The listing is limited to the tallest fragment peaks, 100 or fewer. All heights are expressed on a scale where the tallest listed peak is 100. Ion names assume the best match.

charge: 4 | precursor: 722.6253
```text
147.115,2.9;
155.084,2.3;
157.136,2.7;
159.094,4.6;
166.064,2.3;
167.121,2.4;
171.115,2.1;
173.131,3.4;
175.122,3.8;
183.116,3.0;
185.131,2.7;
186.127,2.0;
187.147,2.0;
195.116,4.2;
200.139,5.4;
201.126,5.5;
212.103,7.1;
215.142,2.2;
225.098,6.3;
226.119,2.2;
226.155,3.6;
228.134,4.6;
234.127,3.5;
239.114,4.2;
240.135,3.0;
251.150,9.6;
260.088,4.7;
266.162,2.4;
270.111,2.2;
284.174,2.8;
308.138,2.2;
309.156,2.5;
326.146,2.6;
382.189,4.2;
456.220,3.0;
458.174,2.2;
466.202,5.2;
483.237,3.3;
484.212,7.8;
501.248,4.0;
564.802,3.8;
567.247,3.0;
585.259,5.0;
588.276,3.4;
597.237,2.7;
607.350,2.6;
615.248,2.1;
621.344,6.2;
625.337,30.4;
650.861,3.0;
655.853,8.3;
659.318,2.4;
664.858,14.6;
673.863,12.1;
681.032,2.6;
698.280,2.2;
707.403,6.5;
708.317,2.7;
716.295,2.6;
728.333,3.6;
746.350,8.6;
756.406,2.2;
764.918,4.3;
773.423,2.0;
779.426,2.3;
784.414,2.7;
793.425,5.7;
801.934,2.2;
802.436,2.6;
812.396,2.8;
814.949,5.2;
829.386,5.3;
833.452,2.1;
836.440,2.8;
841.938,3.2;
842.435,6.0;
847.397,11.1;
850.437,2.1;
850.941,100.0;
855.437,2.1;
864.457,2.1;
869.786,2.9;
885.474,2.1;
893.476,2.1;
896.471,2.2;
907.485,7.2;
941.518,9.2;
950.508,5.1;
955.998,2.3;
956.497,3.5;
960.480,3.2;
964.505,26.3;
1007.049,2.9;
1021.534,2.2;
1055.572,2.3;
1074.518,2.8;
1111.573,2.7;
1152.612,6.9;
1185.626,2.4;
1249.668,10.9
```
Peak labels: y4 (501.248), y5 (588.276), y6 (659.318), y7 (746.350), y8 (847.397), y9 (960.480), y10 (1074.518), b9++ (564.802), b10++ (621.344), b11++ (664.858), b13++ (764.918), b14++ (793.425), b15++ (850.941), b16++ (907.485), b17++ (964.505), b18+++ (681.032), y4-H2O (483.237), y7-H2O (728.333), y8-H2O (829.386), b7-NH3 (896.471), b9-NH3 (1111.573), b11-H2O++ (655.853), b13-NH3++ (756.406), b14-H2O++ (784.414), b15-H2O++ (841.938), b15-NH3++ (842.435), b17-NH3++ (955.998), internal-NL-CO (200.139), internal-SH (225.098), internal-NL (228.134), internal-HT (239.114), internal-SGD (260.088), internal-SHT-H2O (308.138), internal-SHT (326.146), b17-NH3++ iso1 (956.497)
Suggested sequence: MRNLREINTLSISGDINLTSASHTMI (prob. 99%)
Elemental formula: C120H207N37O41S2; Calculated mass: 2886.4692 Da; Bonds covered: 13 of 25; Source protein: Galectin (LGALS3, A0A3Q2GXQ7); Residues the ladder does not order: M1-T9, I12-S13, H23-I26

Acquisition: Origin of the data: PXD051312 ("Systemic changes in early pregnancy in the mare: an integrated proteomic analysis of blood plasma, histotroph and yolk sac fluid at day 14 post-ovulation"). Organism of origin: Equus caballus. The protein sample was treated with trypsin for digestion. Precursors were fragmented using HCD.